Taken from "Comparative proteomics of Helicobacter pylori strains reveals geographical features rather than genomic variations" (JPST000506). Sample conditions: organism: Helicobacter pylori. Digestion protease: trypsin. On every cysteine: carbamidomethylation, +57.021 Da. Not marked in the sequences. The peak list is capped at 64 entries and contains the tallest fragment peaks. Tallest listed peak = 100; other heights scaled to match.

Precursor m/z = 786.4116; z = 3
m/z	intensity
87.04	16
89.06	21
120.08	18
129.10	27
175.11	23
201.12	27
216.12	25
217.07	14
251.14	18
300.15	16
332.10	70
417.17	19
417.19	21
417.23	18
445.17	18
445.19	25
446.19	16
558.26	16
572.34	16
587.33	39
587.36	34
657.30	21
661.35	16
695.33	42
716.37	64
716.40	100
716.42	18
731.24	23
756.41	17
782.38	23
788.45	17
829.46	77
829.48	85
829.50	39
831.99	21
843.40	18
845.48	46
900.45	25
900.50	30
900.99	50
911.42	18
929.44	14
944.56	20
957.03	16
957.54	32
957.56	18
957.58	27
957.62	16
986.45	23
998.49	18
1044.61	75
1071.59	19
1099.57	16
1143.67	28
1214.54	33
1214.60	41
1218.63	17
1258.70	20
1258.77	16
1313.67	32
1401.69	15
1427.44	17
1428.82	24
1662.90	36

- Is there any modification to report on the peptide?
  Nope.

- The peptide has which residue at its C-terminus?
  Arginine, i.e. R.

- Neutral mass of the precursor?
  The m/z less the proton mass (1.00728), all multiplied by 3, is 2356.213 Da.

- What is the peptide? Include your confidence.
  1. SEDIIHSFGIDVSKIEAVIER: 99%

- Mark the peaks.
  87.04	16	n/a
89.06	21	n/a
120.08	18	n/a
129.10	27	n/a
175.11	23	n/a
201.12	27	n/a
216.12	25	n/a
217.07	14	n/a
251.14	18	n/a
300.15	16	n/a
332.10	70	n/a
417.17	19	n/a
417.19	21	n/a
417.23	18	n/a
445.17	18	n/a
445.19	25	b4
446.19	16	n/a
558.26	16	n/a
572.34	16	y10^2
587.33	39	n/a
587.36	34	y5
657.30	21	n/a
661.35	16	n/a
695.33	42	b6
716.37	64	n/a
716.40	100	y6
716.42	18	n/a
731.24	23	n/a
756.41	17	n/a
782.38	23	b7
788.45	17	y14^2
829.46	77	n/a
829.48	85	y7
829.50	39	n/a
831.99	21	n/a
843.40	18	n/a
845.48	46	n/a
900.45	25	n/a
900.50	30	y16^2
900.99	50	y16^2 isotope
911.42	18	b8-H2O
929.44	14	b8
944.56	20	n/a
957.03	16	y17^2
957.54	32	n/a
957.56	18	y8
957.58	27	n/a
957.62	16	n/a
986.45	23	b9
998.49	18	n/a
1044.61	75	y9
1071.59	19	n/a
1099.57	16	n/a
1143.67	28	y10
1214.54	33	n/a
1214.60	41	n/a
1218.63	17	n/a
1258.70	20	y11
1258.77	16	n/a
1313.67	32	n/a
1401.69	15	n/a
1427.44	17	n/a
1428.82	24	y13
1662.90	36	y15

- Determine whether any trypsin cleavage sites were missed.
  Cleavage did not occur after K14; the total is 1.

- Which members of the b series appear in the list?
  b4, b6, b7, b8 and b9.